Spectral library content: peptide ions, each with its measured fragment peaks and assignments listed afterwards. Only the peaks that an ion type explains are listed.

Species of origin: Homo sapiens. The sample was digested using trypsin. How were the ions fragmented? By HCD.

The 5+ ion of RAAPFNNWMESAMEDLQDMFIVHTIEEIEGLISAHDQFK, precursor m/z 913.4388
102.055	8	imm E
104.053	42	imm M
120.081	15	imm F
147.113	8	y1
159.092	100	imm W
201.123	9	int IS
233.095	9	int ME-CO
261.091	25	int ME
299.183	38	b3
376.117	18	int MED
386.199	12	b7 2+
470.726	11	b8-NH3 2+
479.238	35	b8 2+
537.266	9	y4
543.307	13	b5
544.758	13	b9 2+
558.301	11	y10 2+
600.765	10	b10-NH3 2+
609.278	13	b10 2+
643.791	12	b11-H2O 2+
644.290	14	b11-H2O 2+ iso1
657.345	25	b6
674.321	17	y5
679.309	18	b12-H2O 2+
745.362	15	y6
771.389	95	b7
832.395	44	y7
929.476	10	a8
945.479	26	y8
957.468	49	b8
976.825	8	y25 3+
983.997	15	y17 2+
1019.834	9	y26 3+
1033.531	11	y18 2+
1063.521	13	y27 3+
1088.509	21	b9
1090.075	12	y19 2+
1115.575	22	y10
1163.609	10	y20 2+
1229.138	10	y21 2+
1244.629	16	y11
1286.649	13	y22 2+
ID confidence: very strong